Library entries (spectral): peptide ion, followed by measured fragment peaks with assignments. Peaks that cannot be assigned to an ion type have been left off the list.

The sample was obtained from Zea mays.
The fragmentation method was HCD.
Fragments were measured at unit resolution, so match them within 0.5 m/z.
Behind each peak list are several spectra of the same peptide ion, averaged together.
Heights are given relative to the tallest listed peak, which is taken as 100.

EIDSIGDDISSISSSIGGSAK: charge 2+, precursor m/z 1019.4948
201.1:14.1[y2-NH3] 215.2:24.9[a2] 225.3:23.7[b2-H2O] 243.2:21.3[b2] 340.2:24.5[b3-H2O] 358.2:12.4[b3] 401.3:14.7[y5-H2O] 419.3:43.6[y5]
427.3:55.7[b4-H2O] 445.2:26.2[b4] 530.3:11.5[a5] 532.4:23.9[y6] 540.4:26.1[b5-H2O] 619.4:20.5[y7] 706.5:23.7[y8] 793.5:68.0[y9]
794.5:17.8[y9 isotope] 827.5:12.0[b8-H2O] 845.5:14.6[b8] 906.6:19.2[y10] 993.6:36.5[y11] 994.6:13.0[y11 isotope] 1080.6:89.7[y12] 1081.6:25.1[y12 isotope]
1193.7:28.6[y13] 1308.8:24.4[y14] 1423.8:18.2[y15] 1480.8:100.0[y16] 1481.8:41.4[y16 isotope]
Reliability: confident, 99%

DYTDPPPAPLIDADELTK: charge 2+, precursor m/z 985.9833
130.2:2.7[y1-NH3] 248.2:8.2[y2] 279.1:13.2[b2] 361.4:4.1[y3] 380.3:4.1[b3] 676.4:8.9[y6] 677.4:2.0[y6 isotope] 690.6:100.0[y13++]
791.5:7.7[y7] 904.6:8.1[y8] 1096.7:2.1[y10-H2O] 1114.7:33.2[y10] 1115.7:15.2[y10 isotope] 1282.8:34.7[y12] 1283.8:18.5[y12 isotope] 1361.8:2.9[y13-H2O]
1379.8:29.9[y13] 1380.8:17.6[y13 isotope] 1476.9:20.8[y14] 1477.9:12.0[y14 isotope]
Reliability: confident, 99%

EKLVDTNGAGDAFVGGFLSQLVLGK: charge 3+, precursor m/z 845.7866
120.1:97.6[imm. F] 147.1:11.1[y1] 204.1:41.9[y2] 240.1:17.2[b2-H2O] 317.2:38.5[y3] 329.1:22.2[y6++] 416.2:22.4[y4] 529.4:20.8[y5]
585.3:11.9[b5] 657.4:12.8[y6] 744.4:44.3[y7] 745.4:17.6[y7 isotope] 857.5:34.5[y8] 1004.6:15.6[y9] 1060.6:11.3[b21++] 1061.6:33.5[y10]
1062.5:11.8[y10 isotope] 1100.5:18.7[b11] 1118.6:100.0[y11] 1119.6:45.8[y11 isotope] 1171.6:27.5[b12] 1172.5:15.2[b12 isotope] 1217.7:26.3[y12] 1218.7:13.3[y12 isotope]
1318.6:20.7[b13] 1319.6:10.8[b13 isotope]
Reliability: confident, 98%